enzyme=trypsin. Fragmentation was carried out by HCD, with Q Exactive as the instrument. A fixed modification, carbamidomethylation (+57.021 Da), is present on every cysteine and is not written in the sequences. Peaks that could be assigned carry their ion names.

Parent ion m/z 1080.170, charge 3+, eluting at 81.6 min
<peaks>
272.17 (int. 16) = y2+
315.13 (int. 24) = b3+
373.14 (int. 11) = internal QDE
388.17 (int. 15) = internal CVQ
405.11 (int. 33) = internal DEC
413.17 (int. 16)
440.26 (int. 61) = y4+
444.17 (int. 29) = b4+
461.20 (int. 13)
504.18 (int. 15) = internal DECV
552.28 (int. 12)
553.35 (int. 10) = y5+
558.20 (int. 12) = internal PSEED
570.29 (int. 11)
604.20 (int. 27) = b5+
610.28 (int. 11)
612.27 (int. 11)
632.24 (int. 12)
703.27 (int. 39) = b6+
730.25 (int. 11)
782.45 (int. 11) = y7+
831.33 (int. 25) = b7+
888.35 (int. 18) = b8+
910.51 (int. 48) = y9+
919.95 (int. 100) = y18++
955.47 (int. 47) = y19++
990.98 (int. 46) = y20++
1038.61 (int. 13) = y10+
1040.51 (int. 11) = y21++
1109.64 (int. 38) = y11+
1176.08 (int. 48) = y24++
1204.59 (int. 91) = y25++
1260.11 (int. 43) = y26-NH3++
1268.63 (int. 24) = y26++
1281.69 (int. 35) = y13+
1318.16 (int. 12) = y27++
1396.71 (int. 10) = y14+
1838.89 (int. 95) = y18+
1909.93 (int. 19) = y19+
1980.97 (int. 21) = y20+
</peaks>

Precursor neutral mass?
The neutral mass is 3237.488 Da, from (m/z − 1.00728) × 3.

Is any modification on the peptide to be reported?
No, none.

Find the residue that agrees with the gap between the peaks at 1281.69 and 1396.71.
Measured gap 115.02 versus residue mass 115.03: a match to aspartate (D).

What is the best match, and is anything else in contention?
AQDECVQGPSSVAAPSEEDGDAKGAQTLPAPR (confident)

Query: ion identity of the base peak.
m/z 919.95 is due to y18++, that is, the last 18 residues (PSEEDGDAKGAQTLPAPR), charge 2+.

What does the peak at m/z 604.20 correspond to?
m/z 604.20 represents b5+, namely the first 5 residues (AQDEC), charge 1+.

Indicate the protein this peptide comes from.
Uncharacterized protein (LtaPh_1503300, A0A640KHI2, Leishmania tarentolae), residues 86 to 117.